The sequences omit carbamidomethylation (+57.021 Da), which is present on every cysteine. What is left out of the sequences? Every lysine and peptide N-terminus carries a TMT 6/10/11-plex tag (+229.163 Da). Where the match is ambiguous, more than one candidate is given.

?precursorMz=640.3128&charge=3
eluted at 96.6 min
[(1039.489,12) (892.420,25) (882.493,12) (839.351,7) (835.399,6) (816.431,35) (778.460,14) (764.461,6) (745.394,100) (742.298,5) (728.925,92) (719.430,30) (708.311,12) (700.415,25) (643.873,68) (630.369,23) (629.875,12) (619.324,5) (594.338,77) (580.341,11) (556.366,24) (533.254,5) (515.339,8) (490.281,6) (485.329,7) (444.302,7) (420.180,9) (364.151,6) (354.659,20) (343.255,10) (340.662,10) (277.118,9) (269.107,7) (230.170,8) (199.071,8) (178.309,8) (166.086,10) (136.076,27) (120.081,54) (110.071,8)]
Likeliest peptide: ITADDAPGETWHMVF [very strong]
Molecular formula: C84[13C]4H128N19[15N]O26S; Intensity explained: 34%; Bond coverage: 8 of 14; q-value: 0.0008; Measured neutral mass: 1917.917 Da; Termini: one end was not made by the enzyme
Marked peaks: {"imm H": 110.071, "imm F": 120.081, "y1": 166.086, "tag ion": 230.170, "b1": 343.255, "b2": 444.302, "b3": 515.339, "y4": 533.254, "b4": 630.369, "PGETWH internal": 708.311, "b5": 745.394, "b6": 816.431}

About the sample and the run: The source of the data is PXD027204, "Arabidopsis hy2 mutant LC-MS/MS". Sample from Arabidopsis thaliana. Sample details: strain: Col-4; material: seedlings; genotype: wild type; medium: half-strength Murashige and Skoog, 1% sucrose, agar; fraction: 5. Digestion was done with trypsin. How were the spectra acquired? On Orbitrap Fusion Lumos, using HCD.